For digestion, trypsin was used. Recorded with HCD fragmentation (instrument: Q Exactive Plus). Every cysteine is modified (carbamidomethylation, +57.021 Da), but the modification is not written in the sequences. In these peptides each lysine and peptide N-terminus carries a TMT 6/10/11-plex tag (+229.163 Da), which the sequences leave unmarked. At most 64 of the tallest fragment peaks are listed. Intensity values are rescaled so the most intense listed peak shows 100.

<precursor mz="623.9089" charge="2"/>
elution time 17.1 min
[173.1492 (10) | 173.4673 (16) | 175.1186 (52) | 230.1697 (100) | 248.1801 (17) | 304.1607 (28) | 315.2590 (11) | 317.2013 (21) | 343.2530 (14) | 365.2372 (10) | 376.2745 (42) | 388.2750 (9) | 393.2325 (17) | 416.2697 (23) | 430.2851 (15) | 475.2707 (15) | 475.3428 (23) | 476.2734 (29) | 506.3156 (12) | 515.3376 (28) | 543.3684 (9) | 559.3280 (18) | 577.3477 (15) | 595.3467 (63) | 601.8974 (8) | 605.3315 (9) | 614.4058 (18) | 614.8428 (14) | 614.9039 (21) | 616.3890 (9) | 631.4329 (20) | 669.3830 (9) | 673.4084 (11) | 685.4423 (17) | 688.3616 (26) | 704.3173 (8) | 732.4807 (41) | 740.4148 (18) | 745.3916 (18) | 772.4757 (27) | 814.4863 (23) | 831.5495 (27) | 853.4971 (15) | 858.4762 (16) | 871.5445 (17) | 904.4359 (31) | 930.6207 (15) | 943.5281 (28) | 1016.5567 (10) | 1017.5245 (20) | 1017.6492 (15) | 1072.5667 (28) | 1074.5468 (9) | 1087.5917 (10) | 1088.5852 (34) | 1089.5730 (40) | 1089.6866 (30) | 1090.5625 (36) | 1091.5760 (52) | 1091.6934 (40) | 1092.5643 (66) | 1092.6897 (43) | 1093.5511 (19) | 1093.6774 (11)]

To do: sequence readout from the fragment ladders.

Precursor neutral mass is 1245.803 Da (m/z 623.9089, charge state 2+).

y ions, from the C-terminus, starting at water plus a proton (19.018):
y1 376.2745: +357.2567 = K(+229.16)
y2 475.3428: +99.0683 = V
y 631.4329: +156.0901 = possibly R, or G + V (order not shown)
y 732.4807: +101.0478 = T
y 831.5495: +99.0688 = V
y 930.6207: +99.0712 = V
Step from the final y ion to the whole peptide (MH+): 316.19 = S with the terminal +229.16

Here is the b series, read from the N-terminus and starting from a proton (1.007):
b1 317.2013: +316.1940 = S with the terminal +229.16
b2 416.2697: +99.0684 = V
b3 515.3376: +99.0679 = V
b4 616.3890: +101.0514 = T
b5 673.4084: +57.0194 = G
b6 772.4757: +99.0673 = V
b7 871.5445: +99.0688 = V
Beyond the last b ion, up to the whole peptide (MH+, less water): 357.26 = K(+229.16)

The matched sequence, SVVTGVVK, has a theoretical mass of 1245.806 Da.

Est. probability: 99%
Marked peaks: 230.1697 (cleaved tag), 317.2013 (b1), 376.2745 (y1), 388.2750 (a2), 416.2697 (b2), 475.3428 (y2), 515.3376 (b3), 614.4058 (y4-NH3), 614.9039 (precursor-H2O++), 616.3890 (b4), 631.4329 (y4), 673.4084 (b5), 732.4807 (y5), 772.4757 (b6), 831.5495 (y6), 871.5445 (b7), 930.6207 (y7)
Another precursor seems to contribute: LSIAAEEER, charge 2, m/z 623.84; its peaks: 175.1186 (y1), 304.1607 (y2), 430.2851 (b2), 543.3684 (b3), 685.4423 (b5), 704.3173 (y6), 814.4863 (b6), 904.4359 (y8), 943.5281 (b7), 1072.5667 (b8)